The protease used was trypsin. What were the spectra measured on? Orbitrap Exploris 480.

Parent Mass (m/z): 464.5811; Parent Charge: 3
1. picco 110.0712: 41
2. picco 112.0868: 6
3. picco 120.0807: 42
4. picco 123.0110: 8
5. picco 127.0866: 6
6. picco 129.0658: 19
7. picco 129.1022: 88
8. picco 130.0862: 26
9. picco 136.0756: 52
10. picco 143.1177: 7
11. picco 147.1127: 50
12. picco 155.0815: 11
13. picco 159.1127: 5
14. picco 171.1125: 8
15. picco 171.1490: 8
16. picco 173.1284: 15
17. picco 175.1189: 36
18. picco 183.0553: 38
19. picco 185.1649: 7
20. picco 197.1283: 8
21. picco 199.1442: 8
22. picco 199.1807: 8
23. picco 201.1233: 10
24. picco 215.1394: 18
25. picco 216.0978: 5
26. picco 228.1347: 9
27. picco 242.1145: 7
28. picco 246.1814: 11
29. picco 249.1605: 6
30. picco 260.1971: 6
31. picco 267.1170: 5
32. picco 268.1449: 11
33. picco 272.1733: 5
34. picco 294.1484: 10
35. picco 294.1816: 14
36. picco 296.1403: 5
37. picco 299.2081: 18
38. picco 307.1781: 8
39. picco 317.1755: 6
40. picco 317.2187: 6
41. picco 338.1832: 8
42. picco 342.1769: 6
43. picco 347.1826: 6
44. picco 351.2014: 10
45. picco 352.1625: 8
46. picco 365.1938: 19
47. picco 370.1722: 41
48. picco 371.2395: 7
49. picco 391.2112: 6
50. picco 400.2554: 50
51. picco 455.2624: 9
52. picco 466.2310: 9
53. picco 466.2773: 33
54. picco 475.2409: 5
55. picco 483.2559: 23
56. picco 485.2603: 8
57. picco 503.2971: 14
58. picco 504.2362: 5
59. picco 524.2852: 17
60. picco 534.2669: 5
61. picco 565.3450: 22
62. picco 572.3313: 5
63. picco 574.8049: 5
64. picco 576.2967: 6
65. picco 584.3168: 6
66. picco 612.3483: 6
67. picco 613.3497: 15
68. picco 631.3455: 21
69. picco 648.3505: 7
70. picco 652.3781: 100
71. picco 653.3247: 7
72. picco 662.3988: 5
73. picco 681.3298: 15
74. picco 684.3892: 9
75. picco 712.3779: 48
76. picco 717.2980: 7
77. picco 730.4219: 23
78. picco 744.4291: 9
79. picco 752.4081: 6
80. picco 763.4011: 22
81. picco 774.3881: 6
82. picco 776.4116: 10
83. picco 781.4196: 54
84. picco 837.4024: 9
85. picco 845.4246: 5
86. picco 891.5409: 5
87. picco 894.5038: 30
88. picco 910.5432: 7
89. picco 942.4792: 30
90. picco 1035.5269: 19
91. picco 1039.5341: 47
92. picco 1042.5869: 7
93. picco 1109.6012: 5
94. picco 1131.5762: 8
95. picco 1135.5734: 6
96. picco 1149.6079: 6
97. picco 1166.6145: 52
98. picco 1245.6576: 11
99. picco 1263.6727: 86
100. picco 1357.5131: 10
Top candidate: GAPGSQLESVYRK
Certainty: firm, 99%
Alternative assignments: none close
PTMs: none | Formula: C60H98N18O20 | Calculated monoisotopic mass: 1390.7205 Da | Precursor error: +0.7 ppm | Intensity explained: 43% | Observed mass: 1390.721 Da | Order not fixed by the main ion series: G1-A2, Y11-R12
Annotated peaks:
  147.11 y1
  466.28 y3
  565.35 y4
  652.38 y5
  781.42 y6
  391.21 y6 2+
  894.50 y7
  1109.60 y9
  1166.61 y10
  1263.67 y11
  129.07 b2
  370.17 b5
  129.10 y1-H2O
  130.09 y1-NH3
  574.80 y10-H2O 2+
  1245.66 y11-H2O
  352.16 b5-H2O
  342.18 a5
  242.11 PGS internal
  483.26 PGSQL internal
  112.09 immonium R-NH3
  136.08 immonium Y